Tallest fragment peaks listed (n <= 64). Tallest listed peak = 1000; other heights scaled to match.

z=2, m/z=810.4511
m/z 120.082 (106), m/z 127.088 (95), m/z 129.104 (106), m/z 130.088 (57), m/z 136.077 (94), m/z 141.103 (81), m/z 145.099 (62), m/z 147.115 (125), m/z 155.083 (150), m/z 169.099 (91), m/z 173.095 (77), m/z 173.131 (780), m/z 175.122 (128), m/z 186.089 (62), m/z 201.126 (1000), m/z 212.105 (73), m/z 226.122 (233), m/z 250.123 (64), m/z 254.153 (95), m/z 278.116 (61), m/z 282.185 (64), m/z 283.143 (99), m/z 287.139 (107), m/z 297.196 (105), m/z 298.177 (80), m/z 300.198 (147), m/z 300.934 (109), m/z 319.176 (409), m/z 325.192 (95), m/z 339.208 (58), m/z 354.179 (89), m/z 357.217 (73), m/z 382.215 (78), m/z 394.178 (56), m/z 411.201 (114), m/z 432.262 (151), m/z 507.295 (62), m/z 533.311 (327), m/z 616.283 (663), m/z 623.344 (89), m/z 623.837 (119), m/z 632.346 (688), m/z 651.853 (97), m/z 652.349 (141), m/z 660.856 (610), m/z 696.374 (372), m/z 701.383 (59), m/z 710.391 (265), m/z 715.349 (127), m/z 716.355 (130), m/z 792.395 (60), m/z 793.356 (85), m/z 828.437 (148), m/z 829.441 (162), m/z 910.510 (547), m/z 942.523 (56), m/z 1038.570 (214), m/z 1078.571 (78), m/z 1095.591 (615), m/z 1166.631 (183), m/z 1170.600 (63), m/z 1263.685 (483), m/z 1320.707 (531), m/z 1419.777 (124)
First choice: SIVGPAGQTLYTIGSR (99%)
Molecular formula: C71H118N20O23 | Calculated mass: 1618.8679 Da | Share of listed intensity explained: 78% | Bond coverage: 12 of 15 | Neutral mass: 1618.888 Da | Order not fixed by the main ion series: S1-I2, T9-L10, G14-S15
Annotated peaks:
m/z 120.082 (106) = unassigned, m/z 127.088 (95) = internal GP-CO, m/z 129.104 (106) = unassigned, m/z 130.088 (57) = unassigned, m/z 136.077 (94) = Imm-Y, m/z 141.103 (81) = internal PA-CO, m/z 145.099 (62) = unassigned, m/z 147.115 (125) = unassigned, m/z 155.083 (150) = internal GP, m/z 169.099 (91) = internal PA, m/z 173.095 (77) = unassigned, m/z 173.131 (780) = a2, m/z 175.122 (128) = y1, m/z 186.089 (62) = internal GQ, m/z 201.126 (1000) = b2, m/z 212.105 (73) = unassigned, m/z 226.122 (233) = internal GPA, m/z 250.123 (64) = unassigned, m/z 254.153 (95) = internal VGP, m/z 278.116 (61) = unassigned, m/z 282.185 (64) = b3-H2O, m/z 283.143 (99) = internal GPAG, m/z 287.139 (107) = internal GQT, m/z 297.196 (105) = unassigned, m/z 298.177 (80) = unassigned, m/z 300.198 (147) = b3, m/z 300.934 (109) = unassigned, m/z 319.176 (409) = y3, m/z 325.192 (95) = internal VGPA, m/z 339.208 (58) = b4-H2O, m/z 354.179 (89) = internal PAGQ, m/z 357.217 (73) = b4, m/z 382.215 (78) = unassigned, m/z 394.178 (56) = unassigned, m/z 411.201 (114) = unassigned, m/z 432.262 (151) = y4, m/z 507.295 (62) = b6-H2O, m/z 533.311 (327) = y5, m/z 616.283 (663) = unassigned, m/z 623.344 (89) = y12-H2O++, m/z 623.837 (119) = y12-NH3++, m/z 632.346 (688) = y12++, m/z 651.853 (97) = y13-H2O++, m/z 652.349 (141) = y13-NH3++, m/z 660.856 (610) = y13++, m/z 696.374 (372) = y6, m/z 701.383 (59) = y14-H2O++, m/z 710.391 (265) = b8, m/z 715.349 (127) = unassigned, m/z 716.355 (130) = unassigned, m/z 792.395 (60) = unassigned, m/z 793.356 (85) = unassigned, m/z 828.437 (148) = unassigned, m/z 829.441 (162) = unassigned, m/z 910.510 (547) = y8, m/z 942.523 (56) = unassigned, m/z 1038.570 (214) = y9, m/z 1078.571 (78) = y10-NH3, m/z 1095.591 (615) = y10, m/z 1166.631 (183) = y11, m/z 1170.600 (63) = unassigned, m/z 1263.685 (483) = y12, m/z 1320.707 (531) = y13, m/z 1419.777 (124) = y14

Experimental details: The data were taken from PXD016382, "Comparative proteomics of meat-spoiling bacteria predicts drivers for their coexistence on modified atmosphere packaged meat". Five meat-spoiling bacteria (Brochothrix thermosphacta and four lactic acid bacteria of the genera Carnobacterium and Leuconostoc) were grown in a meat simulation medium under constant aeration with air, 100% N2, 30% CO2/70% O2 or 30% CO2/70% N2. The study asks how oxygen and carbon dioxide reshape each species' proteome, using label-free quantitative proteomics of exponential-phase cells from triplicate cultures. The sample: material: bacterial cells; medium: meat simulation medium; time: exponential growth phase. Digest: trypsin. Spectra were acquired by HCD fragmentation; the instrument was Q Exactive HF-X.